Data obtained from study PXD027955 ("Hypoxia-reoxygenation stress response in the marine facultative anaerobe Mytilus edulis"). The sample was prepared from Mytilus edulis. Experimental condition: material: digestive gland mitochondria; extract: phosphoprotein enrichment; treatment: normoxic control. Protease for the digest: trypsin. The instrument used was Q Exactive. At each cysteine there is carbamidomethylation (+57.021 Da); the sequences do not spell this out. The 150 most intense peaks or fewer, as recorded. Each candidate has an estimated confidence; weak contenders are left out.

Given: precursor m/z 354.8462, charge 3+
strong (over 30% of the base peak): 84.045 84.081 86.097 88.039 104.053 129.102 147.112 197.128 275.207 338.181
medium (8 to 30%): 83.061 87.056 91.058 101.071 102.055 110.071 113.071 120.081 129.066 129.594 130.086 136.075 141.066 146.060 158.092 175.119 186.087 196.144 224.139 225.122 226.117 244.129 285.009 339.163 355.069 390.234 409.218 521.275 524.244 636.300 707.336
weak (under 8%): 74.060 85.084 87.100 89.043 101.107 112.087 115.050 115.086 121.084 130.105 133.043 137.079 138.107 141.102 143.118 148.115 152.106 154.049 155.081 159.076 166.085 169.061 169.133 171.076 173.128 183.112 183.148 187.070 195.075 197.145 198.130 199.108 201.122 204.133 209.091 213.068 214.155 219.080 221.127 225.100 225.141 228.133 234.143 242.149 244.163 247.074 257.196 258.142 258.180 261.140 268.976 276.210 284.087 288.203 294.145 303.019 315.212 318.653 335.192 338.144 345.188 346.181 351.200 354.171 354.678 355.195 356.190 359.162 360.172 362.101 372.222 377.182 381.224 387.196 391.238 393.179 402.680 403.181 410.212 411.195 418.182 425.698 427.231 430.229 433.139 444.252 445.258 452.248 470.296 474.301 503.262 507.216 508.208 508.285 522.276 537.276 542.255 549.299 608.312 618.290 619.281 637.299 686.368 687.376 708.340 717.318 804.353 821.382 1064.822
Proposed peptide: QLNADMDKK 99%
Theoretical neutral mass: 1061.5175 Da; Intensity explained: 59%; Bonds covered: 7 of 8; Measured neutral mass: 1061.517 Da; Order not shown by the fragments: Q1-L2
Annotated peaks: 147.112 y1 | 74.060 y1++ | 275.207 y2 | 138.107 y2++ | 390.234 y3 | 521.275 y4 | 261.140 y4++ | 636.300 y5 | 318.653 y5++ | 707.336 y6 | 821.382 y7 | 411.195 y7++ | 242.149 b2 | 427.231 b4 | 542.255 b5 | 129.102 y1-H2O | 130.086 y1-NH3 | 257.196 y2-H2O | 258.180 y2-NH3 | 129.594 y2-NH3++ | 372.222 y3-H2O | 503.262 y4-H2O | 618.290 y5-H2O | 619.281 y5-NH3 | 804.353 y7-NH3 | 402.680 y7-NH3++ | 224.139 b2-H2O | 225.122 b2-NH3 | 338.181 b3-H2O | 339.163 b3-NH3 | 409.218 b4-H2O | 524.244 b5-H2O | 101.071 a1 | 214.155 a2 | 362.101 int. DMD | 433.139 int. ADMD | 84.045 Imm-Q-NH3 | 84.081 Imm-K-NH3 | 86.097 Imm-L/I | 87.056 Imm-N | 88.039 Imm-D | 101.107 Imm-K | 104.053 Imm-M | 85.084 Imm-K-NH3 13C | 87.100 Imm-L/I 13C | 89.043 Imm-D 13C | 130.105 y1-H2O 13C | 148.115 y1 13C | 225.141 b2-H2O 13C | 276.210 y2 13C | 391.238 y3 13C | 403.181 y7-NH3++ 13C | 522.276 y4 13C | 637.299 y5 13C | 708.340 y6 13C